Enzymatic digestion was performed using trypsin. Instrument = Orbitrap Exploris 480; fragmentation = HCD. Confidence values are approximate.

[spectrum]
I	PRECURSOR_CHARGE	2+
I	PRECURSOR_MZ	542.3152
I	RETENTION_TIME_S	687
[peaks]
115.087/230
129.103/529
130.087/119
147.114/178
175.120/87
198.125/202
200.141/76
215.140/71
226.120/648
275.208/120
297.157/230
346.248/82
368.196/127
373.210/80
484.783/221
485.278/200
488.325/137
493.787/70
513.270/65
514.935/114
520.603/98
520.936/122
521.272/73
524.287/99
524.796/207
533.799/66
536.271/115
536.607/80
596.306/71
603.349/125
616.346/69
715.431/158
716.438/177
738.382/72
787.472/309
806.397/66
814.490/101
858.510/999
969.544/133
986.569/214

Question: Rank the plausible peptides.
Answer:
- PQAALDAAAKK (secure)

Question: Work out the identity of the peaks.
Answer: 129.103 -> y1-H2O; 130.087 -> y1-NH3; 147.114 -> y1; 198.125 -> a2; 200.141 -> int AK; 226.120 -> b2; 275.208 -> y2; 297.157 -> b3; 346.248 -> y3; 368.196 -> b4; 484.783 -> y10-H2O^2; 485.278 -> y10-NH3^2; 488.325 -> y5; 493.787 -> y10^2; 533.799 -> precursor-NH3^2; 596.306 -> b6; 603.349 -> y6; 716.438 -> y7; 738.382 -> b8; 787.472 -> y8; 858.510 -> y9; 969.544 -> y10-NH3; 986.569 -> y10

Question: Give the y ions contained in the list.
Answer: y1, y2, y3, y5, y6, y7, y8, y9 and y10.

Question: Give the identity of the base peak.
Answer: The m/z 858.510 peak is y9, meaning the last 9 residues (AALDAAAKK), charge 1+.

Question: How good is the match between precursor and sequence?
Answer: Calculated m/z 542.3115 implies an error of +6.9 ppm.

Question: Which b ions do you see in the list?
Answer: b2, b3, b4, b6 and b8.